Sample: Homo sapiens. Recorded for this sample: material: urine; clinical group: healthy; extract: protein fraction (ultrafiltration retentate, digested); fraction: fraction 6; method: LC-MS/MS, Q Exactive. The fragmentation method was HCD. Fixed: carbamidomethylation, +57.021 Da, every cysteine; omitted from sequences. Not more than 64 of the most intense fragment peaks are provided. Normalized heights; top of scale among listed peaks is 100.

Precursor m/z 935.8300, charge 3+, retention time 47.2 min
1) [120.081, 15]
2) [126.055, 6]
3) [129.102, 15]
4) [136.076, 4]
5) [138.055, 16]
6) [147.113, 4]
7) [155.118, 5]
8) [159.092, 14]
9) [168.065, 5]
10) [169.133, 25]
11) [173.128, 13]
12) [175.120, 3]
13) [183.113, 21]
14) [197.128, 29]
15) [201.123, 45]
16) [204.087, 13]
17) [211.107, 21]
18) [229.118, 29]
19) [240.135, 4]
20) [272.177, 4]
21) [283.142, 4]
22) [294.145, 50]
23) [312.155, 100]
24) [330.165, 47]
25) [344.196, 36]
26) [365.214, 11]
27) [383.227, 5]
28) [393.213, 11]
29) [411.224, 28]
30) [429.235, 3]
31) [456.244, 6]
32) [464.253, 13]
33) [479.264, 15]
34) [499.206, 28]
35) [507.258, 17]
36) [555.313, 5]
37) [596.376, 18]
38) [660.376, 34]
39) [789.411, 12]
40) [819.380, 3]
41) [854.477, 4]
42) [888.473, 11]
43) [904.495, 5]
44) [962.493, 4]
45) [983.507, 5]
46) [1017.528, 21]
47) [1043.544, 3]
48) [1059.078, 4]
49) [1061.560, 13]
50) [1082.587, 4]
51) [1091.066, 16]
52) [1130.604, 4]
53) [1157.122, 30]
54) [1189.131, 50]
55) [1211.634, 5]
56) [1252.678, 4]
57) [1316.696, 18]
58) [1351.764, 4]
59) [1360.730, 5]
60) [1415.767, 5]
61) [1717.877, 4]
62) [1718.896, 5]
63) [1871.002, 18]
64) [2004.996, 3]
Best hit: EVTVPVFYPTEKVWLEVEPVGM[Oxidation]LK
Certainty: 99%
Not ruled out: -
Modifications: oxidation on M22 | Calculated mass: 2804.4710 Da | Bond coverage: 14 of 23 | From protein: Cell surface glycoprotein MUC18 (MCAM, P43121) | Protein positions: 240-263 | Protein's organism: Homo sapiens | Residues whose order the peaks leave open: E1-V2, P5-V6, F7-Y8, P9-K12, P19-V20, G21-L23
Annotation:
120.081 → immonium F
129.102 → y(1)-H2O
136.076 → immonium Y
147.113 → y(1)
159.092 → immonium W
169.133 → VP-CO internal
197.128 → VP internal
201.123 → a(2)
211.107 → b(2)-H2O
229.118 → b(2)
312.155 → b(3)-H2O
330.165 → b(3)
344.196 → PVF internal
411.224 → b(4)-H2O
429.235 → b(4)
456.244 → PTEK internal
464.253 → y(4)
507.258 → PVFY internal
555.313 → PTEKV internal
596.376 → y(6)-CH4SO
660.376 → y(6)
789.411 → y(7)
888.473 → y(8)
1017.528 → y(9)
1091.066 → y(18)^2+
1130.604 → y(10)
1157.122 → y(20)-CH4SO^2+
1189.131 → y(20)^2+
1316.696 → y(11)
1351.764 → y(12)-CH4SO
1415.767 → y(12)
1871.002 → y(16)